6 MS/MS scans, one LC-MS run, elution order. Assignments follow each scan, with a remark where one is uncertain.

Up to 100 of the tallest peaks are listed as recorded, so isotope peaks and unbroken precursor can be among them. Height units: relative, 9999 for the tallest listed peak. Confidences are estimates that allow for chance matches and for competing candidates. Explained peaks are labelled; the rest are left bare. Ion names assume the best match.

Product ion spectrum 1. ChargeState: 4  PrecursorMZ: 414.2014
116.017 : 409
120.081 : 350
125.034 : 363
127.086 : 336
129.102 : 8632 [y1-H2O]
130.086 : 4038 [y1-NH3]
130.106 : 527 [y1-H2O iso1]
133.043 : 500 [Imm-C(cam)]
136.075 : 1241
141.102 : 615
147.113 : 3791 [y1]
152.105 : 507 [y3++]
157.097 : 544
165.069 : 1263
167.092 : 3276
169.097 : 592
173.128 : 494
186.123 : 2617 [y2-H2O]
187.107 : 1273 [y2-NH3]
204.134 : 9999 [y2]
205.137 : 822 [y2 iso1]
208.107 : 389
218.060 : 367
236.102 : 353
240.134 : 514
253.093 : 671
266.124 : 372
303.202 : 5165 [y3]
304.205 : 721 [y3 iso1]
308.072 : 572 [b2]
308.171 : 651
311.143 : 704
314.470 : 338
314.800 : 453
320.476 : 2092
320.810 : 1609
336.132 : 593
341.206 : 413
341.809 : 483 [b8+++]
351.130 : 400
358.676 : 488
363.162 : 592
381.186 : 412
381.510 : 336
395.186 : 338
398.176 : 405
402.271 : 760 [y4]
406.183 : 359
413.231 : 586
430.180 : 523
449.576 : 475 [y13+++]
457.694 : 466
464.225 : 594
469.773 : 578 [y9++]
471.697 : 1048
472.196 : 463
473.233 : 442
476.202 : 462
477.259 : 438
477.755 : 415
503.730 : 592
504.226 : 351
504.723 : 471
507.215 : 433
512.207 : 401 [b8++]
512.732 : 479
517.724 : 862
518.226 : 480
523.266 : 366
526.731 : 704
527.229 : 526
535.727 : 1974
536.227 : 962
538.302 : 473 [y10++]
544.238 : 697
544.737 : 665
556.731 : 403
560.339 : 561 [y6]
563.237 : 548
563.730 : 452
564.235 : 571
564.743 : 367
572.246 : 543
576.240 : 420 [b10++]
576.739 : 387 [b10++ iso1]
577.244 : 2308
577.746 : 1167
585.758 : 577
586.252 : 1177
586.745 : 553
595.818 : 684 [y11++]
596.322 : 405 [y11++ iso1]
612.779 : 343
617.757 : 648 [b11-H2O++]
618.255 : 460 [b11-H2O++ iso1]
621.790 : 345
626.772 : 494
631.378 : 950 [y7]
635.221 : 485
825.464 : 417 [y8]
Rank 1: M[Oxidation]C[Carbamidomethyl]GVDHIH[Carbamidomethyl]AGTVVGK (0.85)
Mods: oxidation on M1, carbamidomethylation on C2 and carbamidomethylation on H8 | Matched intensity: 50% | Organism: Phaeodactylum tricornutum

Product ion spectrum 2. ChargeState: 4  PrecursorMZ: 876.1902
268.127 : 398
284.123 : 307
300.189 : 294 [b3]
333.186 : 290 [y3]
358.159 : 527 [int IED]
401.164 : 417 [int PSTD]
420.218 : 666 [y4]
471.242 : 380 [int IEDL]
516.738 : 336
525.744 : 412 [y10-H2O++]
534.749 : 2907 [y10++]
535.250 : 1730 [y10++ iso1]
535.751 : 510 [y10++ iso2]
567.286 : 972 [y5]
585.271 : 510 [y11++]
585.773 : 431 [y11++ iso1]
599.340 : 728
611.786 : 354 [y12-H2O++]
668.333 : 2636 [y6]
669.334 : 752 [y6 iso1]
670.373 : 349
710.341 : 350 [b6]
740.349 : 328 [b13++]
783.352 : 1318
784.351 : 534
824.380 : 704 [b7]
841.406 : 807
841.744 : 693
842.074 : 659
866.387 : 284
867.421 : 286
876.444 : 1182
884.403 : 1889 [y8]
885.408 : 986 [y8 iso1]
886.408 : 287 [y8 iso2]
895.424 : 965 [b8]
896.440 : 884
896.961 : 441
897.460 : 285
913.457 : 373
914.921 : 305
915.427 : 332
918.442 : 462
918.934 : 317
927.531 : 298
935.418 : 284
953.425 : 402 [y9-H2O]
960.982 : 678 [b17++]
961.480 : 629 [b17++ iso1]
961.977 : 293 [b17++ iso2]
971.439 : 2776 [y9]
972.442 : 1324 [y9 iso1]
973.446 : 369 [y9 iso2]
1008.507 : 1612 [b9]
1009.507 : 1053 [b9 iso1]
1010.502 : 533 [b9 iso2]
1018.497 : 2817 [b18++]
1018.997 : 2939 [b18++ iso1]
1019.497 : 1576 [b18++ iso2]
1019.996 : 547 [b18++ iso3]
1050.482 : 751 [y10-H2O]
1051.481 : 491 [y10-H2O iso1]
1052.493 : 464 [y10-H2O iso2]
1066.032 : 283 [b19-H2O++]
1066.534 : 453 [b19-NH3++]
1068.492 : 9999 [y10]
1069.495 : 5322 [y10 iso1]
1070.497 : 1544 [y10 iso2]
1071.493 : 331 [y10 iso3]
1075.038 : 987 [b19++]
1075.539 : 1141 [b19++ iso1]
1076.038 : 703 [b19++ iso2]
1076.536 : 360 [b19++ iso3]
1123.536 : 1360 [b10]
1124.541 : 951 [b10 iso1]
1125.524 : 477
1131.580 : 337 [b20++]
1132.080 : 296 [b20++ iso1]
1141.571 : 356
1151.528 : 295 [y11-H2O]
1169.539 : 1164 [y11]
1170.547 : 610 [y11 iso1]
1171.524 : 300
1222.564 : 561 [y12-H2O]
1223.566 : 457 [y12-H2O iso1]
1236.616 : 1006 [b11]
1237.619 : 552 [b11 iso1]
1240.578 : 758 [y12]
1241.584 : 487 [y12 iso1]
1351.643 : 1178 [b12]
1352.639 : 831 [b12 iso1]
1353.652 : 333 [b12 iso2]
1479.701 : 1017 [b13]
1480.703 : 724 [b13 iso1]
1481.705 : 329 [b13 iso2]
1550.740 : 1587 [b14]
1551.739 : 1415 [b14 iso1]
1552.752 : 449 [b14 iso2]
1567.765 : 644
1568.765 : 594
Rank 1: TVVTDH[Carbamidomethyl]NAIDLDQAKIEDLLATPSTDTFSSAR (0.45); alternatively TVVTD[Carbamidomethyl]HNAIDLDQAKIEDLLATPSTDTFSSAR (0.20)
Positional isomers that this scan does not fully resolve.

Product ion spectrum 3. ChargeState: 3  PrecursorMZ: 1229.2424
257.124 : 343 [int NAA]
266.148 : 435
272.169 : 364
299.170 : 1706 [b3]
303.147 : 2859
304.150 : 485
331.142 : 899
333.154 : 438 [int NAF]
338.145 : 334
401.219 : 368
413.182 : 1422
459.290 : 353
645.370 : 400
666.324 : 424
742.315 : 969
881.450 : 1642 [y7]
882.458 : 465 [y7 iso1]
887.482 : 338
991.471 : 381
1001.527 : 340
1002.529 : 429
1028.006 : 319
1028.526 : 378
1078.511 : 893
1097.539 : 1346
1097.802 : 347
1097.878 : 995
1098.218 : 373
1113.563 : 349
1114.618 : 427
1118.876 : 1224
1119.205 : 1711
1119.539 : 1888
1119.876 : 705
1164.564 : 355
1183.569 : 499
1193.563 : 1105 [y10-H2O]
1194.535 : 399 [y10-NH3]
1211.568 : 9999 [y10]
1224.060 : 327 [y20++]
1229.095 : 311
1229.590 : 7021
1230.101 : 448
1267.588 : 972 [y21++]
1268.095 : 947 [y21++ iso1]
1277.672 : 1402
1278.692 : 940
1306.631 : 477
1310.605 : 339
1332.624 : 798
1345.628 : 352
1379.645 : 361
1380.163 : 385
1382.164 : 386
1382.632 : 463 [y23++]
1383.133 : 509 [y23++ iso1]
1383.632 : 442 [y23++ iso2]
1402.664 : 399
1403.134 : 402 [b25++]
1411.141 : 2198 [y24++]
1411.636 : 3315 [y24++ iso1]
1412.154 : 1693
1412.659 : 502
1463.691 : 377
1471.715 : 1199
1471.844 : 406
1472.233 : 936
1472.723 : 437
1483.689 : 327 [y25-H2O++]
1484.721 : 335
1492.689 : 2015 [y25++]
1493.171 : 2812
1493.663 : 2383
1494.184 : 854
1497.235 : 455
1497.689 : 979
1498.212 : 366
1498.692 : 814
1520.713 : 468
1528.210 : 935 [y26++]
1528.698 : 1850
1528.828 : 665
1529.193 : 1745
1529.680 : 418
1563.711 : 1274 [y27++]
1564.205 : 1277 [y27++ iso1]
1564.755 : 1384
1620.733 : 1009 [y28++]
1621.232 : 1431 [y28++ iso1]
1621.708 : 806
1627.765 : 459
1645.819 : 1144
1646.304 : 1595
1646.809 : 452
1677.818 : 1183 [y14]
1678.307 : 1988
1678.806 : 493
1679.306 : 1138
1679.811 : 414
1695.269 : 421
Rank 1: INAFNAAYGTESC[Carbamidomethyl]VM[Dioxidation]SFIVNRPSNEPGFYLER (0.35)

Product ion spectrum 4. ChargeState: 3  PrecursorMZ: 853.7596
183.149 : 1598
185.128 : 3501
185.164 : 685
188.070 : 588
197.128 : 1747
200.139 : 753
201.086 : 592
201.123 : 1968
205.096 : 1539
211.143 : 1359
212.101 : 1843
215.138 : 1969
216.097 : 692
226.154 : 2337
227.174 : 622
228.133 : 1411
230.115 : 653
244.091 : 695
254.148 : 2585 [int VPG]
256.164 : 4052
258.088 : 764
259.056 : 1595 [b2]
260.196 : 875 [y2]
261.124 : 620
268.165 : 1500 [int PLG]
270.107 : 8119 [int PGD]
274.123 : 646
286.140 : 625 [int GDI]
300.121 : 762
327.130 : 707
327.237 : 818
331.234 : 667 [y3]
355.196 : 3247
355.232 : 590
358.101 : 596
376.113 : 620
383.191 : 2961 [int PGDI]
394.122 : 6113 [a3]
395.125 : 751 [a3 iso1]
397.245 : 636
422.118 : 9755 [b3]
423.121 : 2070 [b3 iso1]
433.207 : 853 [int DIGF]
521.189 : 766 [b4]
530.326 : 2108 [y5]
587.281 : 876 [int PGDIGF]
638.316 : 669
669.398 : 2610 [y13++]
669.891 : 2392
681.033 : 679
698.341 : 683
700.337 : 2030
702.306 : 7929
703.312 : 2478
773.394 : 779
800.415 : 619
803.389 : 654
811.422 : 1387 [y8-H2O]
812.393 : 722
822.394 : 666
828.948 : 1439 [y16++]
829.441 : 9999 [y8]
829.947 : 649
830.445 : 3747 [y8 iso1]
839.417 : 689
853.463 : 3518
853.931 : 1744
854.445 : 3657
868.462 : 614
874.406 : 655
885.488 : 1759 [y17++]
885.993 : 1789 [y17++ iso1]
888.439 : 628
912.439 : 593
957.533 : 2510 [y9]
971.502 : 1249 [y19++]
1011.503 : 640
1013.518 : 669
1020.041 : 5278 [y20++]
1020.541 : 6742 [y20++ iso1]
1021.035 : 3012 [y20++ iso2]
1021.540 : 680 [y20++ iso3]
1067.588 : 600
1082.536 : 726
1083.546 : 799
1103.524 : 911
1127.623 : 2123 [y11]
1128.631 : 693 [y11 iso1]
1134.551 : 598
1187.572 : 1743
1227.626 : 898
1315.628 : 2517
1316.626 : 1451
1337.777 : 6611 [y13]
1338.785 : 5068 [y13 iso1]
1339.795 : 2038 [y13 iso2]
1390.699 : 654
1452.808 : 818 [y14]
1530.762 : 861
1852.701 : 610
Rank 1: [Formyl]-DDYVPGDIGFDPLGLKPSDAQALK (0.85)
Mods: formylation on the N-terminus | Matched intensity: 54% | Organism: Phaeodactylum tricornutum

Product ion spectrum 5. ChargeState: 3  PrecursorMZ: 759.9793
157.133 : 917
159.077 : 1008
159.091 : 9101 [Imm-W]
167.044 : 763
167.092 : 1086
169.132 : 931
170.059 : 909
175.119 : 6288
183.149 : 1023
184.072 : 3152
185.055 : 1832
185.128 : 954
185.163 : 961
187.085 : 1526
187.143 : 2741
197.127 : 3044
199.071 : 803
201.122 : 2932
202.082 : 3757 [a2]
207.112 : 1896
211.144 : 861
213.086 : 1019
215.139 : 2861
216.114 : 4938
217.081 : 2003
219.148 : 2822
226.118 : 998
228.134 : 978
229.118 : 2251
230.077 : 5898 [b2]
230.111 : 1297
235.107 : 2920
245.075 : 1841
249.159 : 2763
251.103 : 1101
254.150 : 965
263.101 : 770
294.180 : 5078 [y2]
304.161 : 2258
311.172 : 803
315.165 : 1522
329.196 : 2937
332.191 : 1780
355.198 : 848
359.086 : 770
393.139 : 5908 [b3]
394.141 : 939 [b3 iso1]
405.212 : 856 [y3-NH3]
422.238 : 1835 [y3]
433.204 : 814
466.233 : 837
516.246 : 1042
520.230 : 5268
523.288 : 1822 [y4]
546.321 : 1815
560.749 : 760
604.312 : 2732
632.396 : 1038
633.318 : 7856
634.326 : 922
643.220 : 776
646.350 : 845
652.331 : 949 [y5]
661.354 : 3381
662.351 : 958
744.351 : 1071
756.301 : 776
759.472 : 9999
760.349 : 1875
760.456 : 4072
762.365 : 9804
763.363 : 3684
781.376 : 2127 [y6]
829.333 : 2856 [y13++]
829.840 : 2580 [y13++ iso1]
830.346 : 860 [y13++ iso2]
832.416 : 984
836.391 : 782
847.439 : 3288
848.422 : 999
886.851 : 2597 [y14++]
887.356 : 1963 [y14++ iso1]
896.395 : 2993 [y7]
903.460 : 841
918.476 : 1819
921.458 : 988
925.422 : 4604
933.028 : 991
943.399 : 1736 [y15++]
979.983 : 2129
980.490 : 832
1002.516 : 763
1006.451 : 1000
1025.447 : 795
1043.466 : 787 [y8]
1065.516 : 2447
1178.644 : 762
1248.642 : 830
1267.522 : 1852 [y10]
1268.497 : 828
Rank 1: NDYIDFGWDSFDEETQFK + a sodium ion in place of a proton (+21.982 Da) (site open) (0.90)

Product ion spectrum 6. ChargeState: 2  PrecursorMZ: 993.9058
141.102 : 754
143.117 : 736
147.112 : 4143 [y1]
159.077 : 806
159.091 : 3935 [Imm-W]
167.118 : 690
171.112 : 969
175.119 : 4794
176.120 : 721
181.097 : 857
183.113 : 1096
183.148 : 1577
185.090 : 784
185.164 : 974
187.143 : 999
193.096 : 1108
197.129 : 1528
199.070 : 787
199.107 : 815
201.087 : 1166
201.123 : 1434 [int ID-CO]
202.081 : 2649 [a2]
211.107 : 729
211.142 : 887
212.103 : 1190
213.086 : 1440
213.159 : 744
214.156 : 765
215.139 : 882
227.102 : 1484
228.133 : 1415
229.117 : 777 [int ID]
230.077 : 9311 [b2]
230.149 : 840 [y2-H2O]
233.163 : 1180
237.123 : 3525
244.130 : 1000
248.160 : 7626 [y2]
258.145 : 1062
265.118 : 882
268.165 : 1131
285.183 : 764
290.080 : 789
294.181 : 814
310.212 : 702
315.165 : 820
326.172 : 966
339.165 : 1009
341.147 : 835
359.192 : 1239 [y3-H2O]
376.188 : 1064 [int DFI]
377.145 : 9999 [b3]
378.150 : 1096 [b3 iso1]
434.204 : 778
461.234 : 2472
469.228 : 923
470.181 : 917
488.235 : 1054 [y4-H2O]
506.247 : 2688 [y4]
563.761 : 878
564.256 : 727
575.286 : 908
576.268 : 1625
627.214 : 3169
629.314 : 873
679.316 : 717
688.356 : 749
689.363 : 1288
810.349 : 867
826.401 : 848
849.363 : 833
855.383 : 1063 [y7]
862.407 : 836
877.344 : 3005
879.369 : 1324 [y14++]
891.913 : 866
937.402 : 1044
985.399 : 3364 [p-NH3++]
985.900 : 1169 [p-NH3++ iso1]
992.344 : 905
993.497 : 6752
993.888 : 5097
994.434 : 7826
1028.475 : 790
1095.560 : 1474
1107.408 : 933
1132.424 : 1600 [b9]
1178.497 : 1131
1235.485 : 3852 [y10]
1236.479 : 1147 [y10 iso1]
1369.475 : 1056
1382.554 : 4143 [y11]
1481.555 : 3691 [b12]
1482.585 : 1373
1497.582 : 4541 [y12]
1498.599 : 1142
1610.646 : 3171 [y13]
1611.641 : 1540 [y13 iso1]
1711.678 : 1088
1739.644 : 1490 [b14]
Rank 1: NDFIDFGWDSFDEETK and a sodium ion in place of a proton (+21.982 Da), position not fixed by the fragments (0.90)

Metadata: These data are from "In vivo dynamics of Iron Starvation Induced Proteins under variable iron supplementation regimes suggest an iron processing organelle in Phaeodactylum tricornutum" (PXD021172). Sample species: Phaeodactylum tricornutum. Recorded for this sample: material: cells. Digestion was done with trypsin. These spectra were measured on Q Exactive Plus.